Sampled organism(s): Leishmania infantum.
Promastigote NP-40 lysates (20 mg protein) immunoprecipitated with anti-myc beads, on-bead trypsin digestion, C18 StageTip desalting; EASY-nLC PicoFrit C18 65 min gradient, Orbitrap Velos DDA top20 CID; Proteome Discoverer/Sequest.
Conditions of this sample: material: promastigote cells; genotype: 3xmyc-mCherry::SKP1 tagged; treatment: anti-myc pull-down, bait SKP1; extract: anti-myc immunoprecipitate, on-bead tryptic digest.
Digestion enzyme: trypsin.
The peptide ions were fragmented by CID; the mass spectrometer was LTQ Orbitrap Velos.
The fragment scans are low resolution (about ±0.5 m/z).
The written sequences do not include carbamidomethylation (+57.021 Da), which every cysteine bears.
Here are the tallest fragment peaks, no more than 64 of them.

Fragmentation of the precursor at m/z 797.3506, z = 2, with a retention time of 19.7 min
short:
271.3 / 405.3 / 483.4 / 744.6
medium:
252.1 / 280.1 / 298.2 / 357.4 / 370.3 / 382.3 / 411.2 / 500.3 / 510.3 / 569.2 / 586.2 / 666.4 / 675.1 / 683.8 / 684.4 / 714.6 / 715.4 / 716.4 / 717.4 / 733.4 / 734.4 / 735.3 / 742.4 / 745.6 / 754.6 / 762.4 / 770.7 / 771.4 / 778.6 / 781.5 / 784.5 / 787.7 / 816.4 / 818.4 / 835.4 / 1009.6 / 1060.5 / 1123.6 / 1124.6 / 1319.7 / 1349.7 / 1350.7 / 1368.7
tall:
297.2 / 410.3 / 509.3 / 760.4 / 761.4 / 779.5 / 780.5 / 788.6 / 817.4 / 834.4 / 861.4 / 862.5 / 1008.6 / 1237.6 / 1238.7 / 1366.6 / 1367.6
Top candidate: NIENDFTPEEEEK [0.99]
Elemental formula: C67H100N16O29
Calculated mass: 1592.6842 Da
Precursor mass error: +1.5 ppm
Bonds covered: 8 of 12
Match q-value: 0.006
From protein: SKP1-like_protein (LINF_110018100, A0A6L0WK79)
Protein positions: 160-172
Species: Leishmania infantum
Stretches of unproven order: N1-I2, P8-E9, E11-K13
Marked peaks: 405.3 = y3, 760.4 = y6, 861.4 = y7, 1008.6 = y8, 1123.6 = y9, 1237.6 = y10, 1366.6 = y11, 683.8 = y11++, 357.4 = b3, 586.2 = b5, 733.4 = b6, 834.4 = b7, 1060.5 = b9, 742.4 = y6-H2O, 1349.7 = y11-NH3, 569.2 = b5-NH3, 715.4 = b6-H2O, 716.4 = b6-NH3, 816.4 = b7-H2O, 817.4 = b7-NH3, 788.6 = p-H2O++, 717.4 = b6-NH3 M+1, 734.4 = b6 M+1, 761.4 = y6 M+1, 818.4 = b7-NH3 M+1, 835.4 = b7 M+1, 862.5 = y7 M+1, 1009.6 = y8 M+1, 1238.7 = y10 M+1, 1350.7 = y11-NH3 M+1, 1367.6 = y11 M+1